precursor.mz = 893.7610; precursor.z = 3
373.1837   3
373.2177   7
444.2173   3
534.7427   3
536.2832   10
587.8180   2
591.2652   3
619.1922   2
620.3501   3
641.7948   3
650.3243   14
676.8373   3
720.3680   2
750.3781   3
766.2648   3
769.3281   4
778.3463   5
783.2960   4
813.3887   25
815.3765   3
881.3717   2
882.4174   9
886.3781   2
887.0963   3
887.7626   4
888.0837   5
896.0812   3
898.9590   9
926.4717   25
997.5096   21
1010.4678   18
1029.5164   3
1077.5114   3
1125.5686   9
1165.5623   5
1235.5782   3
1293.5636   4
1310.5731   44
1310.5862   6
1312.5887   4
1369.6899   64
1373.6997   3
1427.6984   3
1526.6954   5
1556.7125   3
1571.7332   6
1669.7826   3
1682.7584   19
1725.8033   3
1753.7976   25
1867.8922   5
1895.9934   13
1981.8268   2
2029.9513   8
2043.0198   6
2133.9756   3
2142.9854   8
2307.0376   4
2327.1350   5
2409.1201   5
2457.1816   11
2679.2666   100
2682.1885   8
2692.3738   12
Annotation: 373.2177 -> y3; 536.2832 -> y4; 650.3243 -> y5; 813.3887 -> y6; 926.4717 -> y7; 997.5096 -> y8; 1125.5686 -> y9; 1369.6899 -> y11; 1669.7826 -> y15; 1077.5114 -> y19(2+); 769.3281 -> b7; 882.4174 -> b8; 1010.4678 -> b9; 591.2652 -> b12(2+); 1310.5731 -> b13; 1682.7584 -> b16; 1753.7976 -> b17; 2029.9513 -> b19; 2307.0376 -> b21; 676.8373 -> y11-NH3(2+); 1293.5636 -> b13-NH3; 1725.8033 -> a17; 887.7626 -> precursor-H2O(3+); 888.0837 -> precursor-NH3(3+); 2679.2666 -> precursor; 373.1837 -> int. PFQ; 720.3680 -> int. PFQALY
ID: PGFSHENIQGGGEPFQALYNYTPR
ID confidence: very high
Molecular formula: C121H171N33O37
Theoretical neutral mass: 2678.2514 Da
Precursor error: +3.7 ppm
Backbone bonds with an ion: 13 of 23
Taxon: Mus musculus
Stretches of unproven order: P1-H5, E6-N7, P14-F15, T22-R24

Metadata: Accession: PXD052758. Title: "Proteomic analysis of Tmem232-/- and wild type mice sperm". Sample source (organism): Mus musculus. Sample conditions: material: sperm from caudal epididymis; time: 8 weeks old; multiplexed genotypes: Tmem232 knockout and wild type. Cleavage enzyme: trypsin. MS instrument: timsTOF Pro. Fragment peaks have been charge-reduced to 1+ wherever their charge could be determined.